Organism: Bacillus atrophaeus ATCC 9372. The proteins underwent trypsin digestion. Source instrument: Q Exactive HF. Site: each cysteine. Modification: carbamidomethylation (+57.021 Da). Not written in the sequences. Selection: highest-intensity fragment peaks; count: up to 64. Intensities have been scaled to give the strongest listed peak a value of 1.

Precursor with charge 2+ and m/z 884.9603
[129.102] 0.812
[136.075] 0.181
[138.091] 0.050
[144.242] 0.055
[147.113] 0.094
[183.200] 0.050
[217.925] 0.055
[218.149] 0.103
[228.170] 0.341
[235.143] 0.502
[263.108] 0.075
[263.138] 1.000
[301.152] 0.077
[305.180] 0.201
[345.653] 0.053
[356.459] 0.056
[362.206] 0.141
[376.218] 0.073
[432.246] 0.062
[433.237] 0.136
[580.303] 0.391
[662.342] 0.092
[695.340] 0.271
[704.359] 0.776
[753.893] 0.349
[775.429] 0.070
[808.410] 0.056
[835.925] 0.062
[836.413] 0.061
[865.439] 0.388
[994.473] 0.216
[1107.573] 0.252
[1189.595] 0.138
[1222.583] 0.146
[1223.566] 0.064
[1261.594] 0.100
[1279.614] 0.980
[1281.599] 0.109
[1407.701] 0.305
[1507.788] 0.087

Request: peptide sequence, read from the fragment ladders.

The neutral mass of the precursor (m/z 884.9603, 2+) is 1767.906 Da.

The y ions, taken from the C-terminus, build up from water plus a proton (19.018):
y1 147.113: +128.095 = K
y2 218.149: +71.036 = A
y3 305.180: +87.031 = S
y4 376.218: +71.038 = A
y5 433.237: +57.019 = G
y6 580.303: +147.066 = F
y7 695.340: +115.037 = D
y8 808.410: +113.070 = L/I
y9 865.439: +57.029 = G
y10 994.473: +129.034 = E
y11 1107.573: +113.100 = L/I
y12 1222.583: +115.010 = D
y13 1279.614: +57.031 = G
y14 1407.701: +128.087 = K
Step from the final y ion to the whole peptide (MH+): 361.21 = an unassigned stretch

b-ion ladder, read starting at the N-terminus, from a single proton (1.007):
b2 263.138: +262.131 = perhaps V + Y (order unknown)
b3 362.206: +99.068 = V
b 662.342: +300.136 = perhaps H + Y, or N + W (order unknown)
b 775.429: +113.087 = L/I
b 1189.595: +414.166 = an unassigned stretch

Putting the steps together: [262.131 Da]VKGDLEGLDFGASAK. This is not a full sequence. L stands for leucine or isoleucine, which have the same mass.

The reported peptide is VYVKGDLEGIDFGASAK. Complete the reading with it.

The gap of 262.131 is VY, calculated 262.132.
Peptide mass: 1767.904 Da (calculated).

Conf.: 99%
What each peak is:
mz,ion
263.14,b(2)
1279.61,y(13)
129.10,y(1)-H2O
704.36,y(14)++
235.14,a(2)
580.30,y(6)
865.44,y(9)
753.89,y(15)++
228.17,VK internal
1407.70,y(14)
695.34,y(7)
1107.57,y(11)
994.47,y(10)
305.18,y(3)
136.08,Imm-Y
1222.58,y(12)
362.21,b(3)
1189.60,b(11)
433.24,y(5)
218.15,y(2)
1261.59,y(13)-H2O
147.11,y(1)
662.34,b(6)
301.15,KGD internal
376.22,y(4)
775.43,b(7)
808.41,y(8)